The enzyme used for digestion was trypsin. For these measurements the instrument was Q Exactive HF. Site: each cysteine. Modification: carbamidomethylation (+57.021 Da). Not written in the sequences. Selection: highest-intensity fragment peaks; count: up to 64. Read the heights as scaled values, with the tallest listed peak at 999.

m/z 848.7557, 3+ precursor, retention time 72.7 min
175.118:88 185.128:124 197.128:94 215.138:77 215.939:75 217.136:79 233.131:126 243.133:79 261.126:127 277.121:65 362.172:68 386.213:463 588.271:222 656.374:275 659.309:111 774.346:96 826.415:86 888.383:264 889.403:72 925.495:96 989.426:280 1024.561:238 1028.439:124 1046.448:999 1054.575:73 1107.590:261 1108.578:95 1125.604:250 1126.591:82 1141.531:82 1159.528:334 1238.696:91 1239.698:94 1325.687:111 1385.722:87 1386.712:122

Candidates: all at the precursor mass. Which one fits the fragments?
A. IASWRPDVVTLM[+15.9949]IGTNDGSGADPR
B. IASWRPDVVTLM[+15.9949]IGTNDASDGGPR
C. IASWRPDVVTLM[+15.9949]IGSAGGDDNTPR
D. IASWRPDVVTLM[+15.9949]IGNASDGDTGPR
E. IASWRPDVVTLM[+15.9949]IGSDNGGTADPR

IASWRPDVVTLM[+15.9949]IGTNDASDGGPR, labeled B. Matched b and y ions: 14 for A, 16 for B, 12 for C, 11 for D and 11 for E.

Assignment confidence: confident
Ions assigned:
175.118: y1
185.128: b2
197.128: internal TL-H2O
215.138: internal TL
233.131: internal LM[+15.9949]-CO
261.126: internal LM[+15.9949]
362.172: internal TLM[+15.9949]
386.213: y4
588.271: y6
659.309: y7
774.346: y8
826.415: b7
888.383: y9
925.495: b8
989.426: y10
1024.561: b9
1028.439: y11-H2O
1046.448: y11
1107.590: b10-H2O
1108.578: b10-NH3
1125.604: b10
1141.531: y12-H2O
1159.528: y12
1238.696: b11
1239.698: b11 13C
1385.722: b12